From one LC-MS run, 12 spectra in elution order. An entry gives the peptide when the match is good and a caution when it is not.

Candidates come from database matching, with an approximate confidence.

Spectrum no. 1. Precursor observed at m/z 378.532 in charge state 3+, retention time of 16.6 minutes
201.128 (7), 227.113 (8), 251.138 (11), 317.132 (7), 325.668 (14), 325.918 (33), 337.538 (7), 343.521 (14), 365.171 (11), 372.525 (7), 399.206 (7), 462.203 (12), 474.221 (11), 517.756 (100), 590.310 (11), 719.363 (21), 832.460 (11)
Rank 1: VSDLESEARK [90%]
Annotated peaks: 719.363 (y6), 832.460 (y7), 517.756 (y9++), 372.525 (precursor-H2O+++)

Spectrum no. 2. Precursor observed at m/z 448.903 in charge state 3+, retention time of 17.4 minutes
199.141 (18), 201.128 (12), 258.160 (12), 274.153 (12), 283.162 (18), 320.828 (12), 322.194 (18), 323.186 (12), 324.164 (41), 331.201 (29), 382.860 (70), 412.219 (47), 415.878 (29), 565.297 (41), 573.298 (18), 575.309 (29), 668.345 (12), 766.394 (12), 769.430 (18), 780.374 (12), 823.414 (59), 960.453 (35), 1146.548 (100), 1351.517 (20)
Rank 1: VVWHGSNPHGVR [90%]
Annotated peaks: 331.201 (y3), 283.162 (y5++), 766.394 (y7), 823.414 (y8), 960.453 (y9), 320.828 (y9+++), 1146.548 (y10), 415.878 (y11+++), 199.141 (b2), 780.374 (b7)

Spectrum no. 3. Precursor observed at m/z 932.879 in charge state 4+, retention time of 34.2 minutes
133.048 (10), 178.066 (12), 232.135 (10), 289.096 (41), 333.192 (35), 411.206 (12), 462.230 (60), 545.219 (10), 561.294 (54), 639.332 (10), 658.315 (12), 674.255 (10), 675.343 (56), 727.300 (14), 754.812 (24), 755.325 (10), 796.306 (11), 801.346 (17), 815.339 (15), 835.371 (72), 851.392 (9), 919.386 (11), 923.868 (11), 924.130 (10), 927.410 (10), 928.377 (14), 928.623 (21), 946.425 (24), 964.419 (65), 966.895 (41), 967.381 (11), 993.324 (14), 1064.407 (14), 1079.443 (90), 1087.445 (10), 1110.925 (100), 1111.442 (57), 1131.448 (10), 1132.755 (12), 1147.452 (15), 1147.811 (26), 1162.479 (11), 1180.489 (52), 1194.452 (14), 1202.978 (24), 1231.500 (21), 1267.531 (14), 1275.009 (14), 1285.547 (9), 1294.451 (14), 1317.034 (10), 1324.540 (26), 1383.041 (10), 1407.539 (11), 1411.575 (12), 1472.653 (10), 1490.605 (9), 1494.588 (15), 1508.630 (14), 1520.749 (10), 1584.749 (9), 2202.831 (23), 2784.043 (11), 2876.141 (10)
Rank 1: C[+57.0215]QPGFHSLTEAGC[+57.0215]RPC[+57.0215]SC[+57.0215]DPSGSTDEC[+57.0215]NVETGR [99%]
Annotated peaks: 333.192 (y3), 462.230 (y4), 561.294 (y5), 675.343 (y6), 835.371 (y7), 964.419 (y8), 1079.443 (y9), 1180.489 (y10), 1267.531 (y11), 1324.540 (y12), 1411.575 (y13), 1508.630 (y14), 754.812 (y14++), 1064.407 (y19++), 1147.452 (y31+++), 289.096 (b2), 727.300 (b6), 927.410 (b8), 1285.547 (b12), 801.346 (b14++), 1110.925 (b19++), 1202.978 (b21++), 1231.500 (b22++), 1275.009 (b23++), 1383.041 (b25++), 1132.755 (b30+++), 658.315 (y6-NH3), 1162.479 (y10-H2O), 1490.605 (y14-H2O), 2784.043 (y25-H2O), 796.306 (b7-H2O), 2202.831 (b19-H2O), 1194.452 (b21-NH3++), 1317.034 (b24-NH3++), 2876.141 (b26-H2O), 928.377 (precursor-H2O++++), 928.623 (precursor-NH3++++), 545.219 (int PSGSTD)

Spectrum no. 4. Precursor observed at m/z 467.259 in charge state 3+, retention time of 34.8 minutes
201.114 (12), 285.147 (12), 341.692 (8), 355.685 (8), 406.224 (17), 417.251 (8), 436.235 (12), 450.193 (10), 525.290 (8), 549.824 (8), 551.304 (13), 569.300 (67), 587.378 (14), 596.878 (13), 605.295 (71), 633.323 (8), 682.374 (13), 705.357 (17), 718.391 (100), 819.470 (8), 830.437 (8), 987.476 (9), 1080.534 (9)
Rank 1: RIYGDIIYTSAK [90%]
Annotated peaks: 406.224 (y4), 569.300 (y5), 285.147 (y5++), 682.374 (y6), 341.692 (y6++), 605.295 (b5), 718.391 (b6)

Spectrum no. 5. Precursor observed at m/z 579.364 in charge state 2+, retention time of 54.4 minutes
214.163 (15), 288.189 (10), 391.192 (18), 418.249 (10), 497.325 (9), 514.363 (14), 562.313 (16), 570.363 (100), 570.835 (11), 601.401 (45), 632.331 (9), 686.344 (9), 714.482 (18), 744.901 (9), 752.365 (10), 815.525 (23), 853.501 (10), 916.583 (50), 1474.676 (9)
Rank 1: QLTTISLIIR [99%]
Annotated peaks: 514.363 (y4), 601.401 (y5), 714.482 (y6), 815.525 (y7), 916.583 (y8), 853.501 (b8-NH3), 570.363 (precursor-H2O++)

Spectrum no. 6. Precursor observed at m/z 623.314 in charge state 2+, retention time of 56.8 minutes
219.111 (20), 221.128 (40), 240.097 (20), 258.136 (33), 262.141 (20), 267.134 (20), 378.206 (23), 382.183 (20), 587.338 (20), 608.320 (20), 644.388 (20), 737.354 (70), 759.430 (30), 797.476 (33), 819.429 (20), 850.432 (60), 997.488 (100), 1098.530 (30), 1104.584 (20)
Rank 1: FTFLEQAFDK [99%]
Annotated peaks: 262.141 (y2), 737.354 (y6), 850.432 (y7), 997.488 (y8), 1098.530 (y9), 221.128 (a2), 219.111 (int AF)

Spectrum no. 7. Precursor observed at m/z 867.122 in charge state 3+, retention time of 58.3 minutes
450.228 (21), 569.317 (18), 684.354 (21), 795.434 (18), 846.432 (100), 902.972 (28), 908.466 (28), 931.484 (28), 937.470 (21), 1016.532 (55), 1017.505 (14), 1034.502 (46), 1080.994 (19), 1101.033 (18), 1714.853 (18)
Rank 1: LPVEEAVGIPNIPVHPIGYNDAER [60%]
Annotated peaks: 1034.502 (y9), 846.432 (y15++), 902.972 (y16++), 931.484 (y17++), 1016.532 (y19++), 795.434 (b8)

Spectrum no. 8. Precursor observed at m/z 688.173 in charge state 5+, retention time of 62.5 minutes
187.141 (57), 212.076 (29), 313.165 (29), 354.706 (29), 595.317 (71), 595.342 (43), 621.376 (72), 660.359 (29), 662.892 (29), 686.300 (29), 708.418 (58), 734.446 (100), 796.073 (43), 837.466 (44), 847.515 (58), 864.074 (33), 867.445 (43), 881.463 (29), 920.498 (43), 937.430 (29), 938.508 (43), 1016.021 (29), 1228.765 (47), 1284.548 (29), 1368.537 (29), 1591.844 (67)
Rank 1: VRQPNLETINLEWDHPEHPNGILIGYILR [90%]
Annotated peaks: 621.376 (y5), 734.446 (y6), 1228.765 (y11), 796.073 (y20+++), 867.445 (y22+++), 595.342 (b5), 708.418 (b6), 354.706 (b6++), 837.466 (b7), 938.508 (b8), 920.498 (b8-H2O)

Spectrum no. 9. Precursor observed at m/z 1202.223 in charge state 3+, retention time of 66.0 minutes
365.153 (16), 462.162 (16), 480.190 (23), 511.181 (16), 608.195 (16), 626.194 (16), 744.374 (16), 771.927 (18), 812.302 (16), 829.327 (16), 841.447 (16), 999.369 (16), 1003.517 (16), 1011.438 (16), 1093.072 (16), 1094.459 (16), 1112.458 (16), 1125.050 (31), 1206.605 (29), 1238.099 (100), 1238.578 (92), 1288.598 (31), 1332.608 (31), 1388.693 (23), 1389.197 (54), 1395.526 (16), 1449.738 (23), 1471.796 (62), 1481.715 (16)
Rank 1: NDYSYWLSTPEPM[+15.9949]PM[+15.9949]SMAPISGDNIRPFISR [25%]; NDYSYWLSTPEPM[+15.9949]PMSM[+15.9949]APISGDNIRPFISR [20%]; NDYSYWLSTPEPMPM[+15.9949]SM[+15.9949]APISGDNIRPFISR [15%]
Annotated peaks (top candidate): 1471.796 (y13), 771.927 (y14++), 1125.050 (y20++), 1238.099 (y22++), 1288.598 (y23++), 1388.693 (y25++), 1481.715 (y26++), 829.327 (b6), 462.162 (b4-H2O), 812.302 (b6-NH3), 1011.438 (b8-H2O), 1112.458 (b9-H2O), 365.153 (a3), 1389.197 (y25++ isotope)

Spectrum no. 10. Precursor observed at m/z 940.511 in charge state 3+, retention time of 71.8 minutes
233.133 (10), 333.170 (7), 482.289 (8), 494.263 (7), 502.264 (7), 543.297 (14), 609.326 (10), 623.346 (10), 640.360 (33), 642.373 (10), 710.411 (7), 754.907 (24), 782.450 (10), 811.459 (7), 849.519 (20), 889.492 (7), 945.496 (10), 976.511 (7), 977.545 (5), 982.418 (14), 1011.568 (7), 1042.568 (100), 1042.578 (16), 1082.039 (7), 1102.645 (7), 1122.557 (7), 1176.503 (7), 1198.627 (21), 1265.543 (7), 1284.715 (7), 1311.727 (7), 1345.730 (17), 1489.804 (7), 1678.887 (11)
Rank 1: VPLPSEILGPVDQYLGVPYAAPPIGEK [90%]
Annotated peaks: 333.170 (y3), 640.360 (y6), 782.450 (y8), 945.496 (y9), 1042.568 (y10), 1198.627 (y12), 1311.727 (y13), 623.346 (b6), 849.519 (b8), 1102.645 (b11), 1345.730 (b13), 1678.887 (b16)

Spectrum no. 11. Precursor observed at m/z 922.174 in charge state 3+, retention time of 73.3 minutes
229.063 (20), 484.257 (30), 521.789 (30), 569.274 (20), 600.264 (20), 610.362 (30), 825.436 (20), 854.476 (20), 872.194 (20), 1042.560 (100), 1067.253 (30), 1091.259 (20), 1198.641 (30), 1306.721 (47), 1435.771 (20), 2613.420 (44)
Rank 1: ELNNEILGPVVQFLGVPYATPPLGAR [60%]
Annotated peaks: 610.362 (y6), 1042.560 (y10), 521.789 (y10++), 1198.641 (y12), 600.264 (b5), 1306.721 (b12), 1435.771 (b13-H2O)

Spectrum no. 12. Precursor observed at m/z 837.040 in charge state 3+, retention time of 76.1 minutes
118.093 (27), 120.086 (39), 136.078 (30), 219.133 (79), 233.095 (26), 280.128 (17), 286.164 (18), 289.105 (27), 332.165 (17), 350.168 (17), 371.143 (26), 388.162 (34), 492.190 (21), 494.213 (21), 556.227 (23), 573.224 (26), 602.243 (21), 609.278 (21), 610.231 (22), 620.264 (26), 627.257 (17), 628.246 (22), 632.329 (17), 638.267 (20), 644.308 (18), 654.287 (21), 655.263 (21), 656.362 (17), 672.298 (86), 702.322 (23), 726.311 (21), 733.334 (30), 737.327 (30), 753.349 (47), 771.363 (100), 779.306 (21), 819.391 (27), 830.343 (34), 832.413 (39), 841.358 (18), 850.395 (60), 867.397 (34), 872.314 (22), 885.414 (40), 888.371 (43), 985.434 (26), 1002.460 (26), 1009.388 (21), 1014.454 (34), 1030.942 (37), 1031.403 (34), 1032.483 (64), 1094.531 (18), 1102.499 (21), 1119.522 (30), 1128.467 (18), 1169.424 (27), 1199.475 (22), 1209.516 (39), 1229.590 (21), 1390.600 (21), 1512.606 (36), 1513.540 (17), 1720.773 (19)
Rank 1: DSGQQGVVNFSYDDFIQC[+57.0215]VMTV [99%]
Annotated peaks: 219.133 (y2), 350.168 (y3), 609.278 (y5), 737.327 (y6), 1390.600 (y11), 573.224 (b6), 672.298 (b7), 771.363 (b8), 885.414 (b9), 1032.483 (b10), 1119.522 (b11), 1512.606 (b14), 332.165 (y3-H2O), 832.413 (y7-H2O), 1209.516 (y10-H2O), 654.287 (b7-H2O), 655.263 (b7-NH3), 753.349 (b8-H2O), 867.397 (b9-H2O), 1014.454 (b10-H2O), 1102.499 (b11-NH3), 233.095 (int MT), 388.162 (int QC[+57.0215]V), 136.078 (immonium Y)

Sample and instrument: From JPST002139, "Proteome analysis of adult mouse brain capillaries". This one is from Mus musculus. The study sets up a method to isolate brain capillaries from a single mouse brain for proteomic analysis of the blood-brain barrier. This deposit holds the adult mouse data: brain capillary fractions and whole brain lysates, later compared with neonatal capillary fractions. The sample: time: adult. Enzyme: trypsin. Tandem mass spectra were obtained on TripleTOF 5600.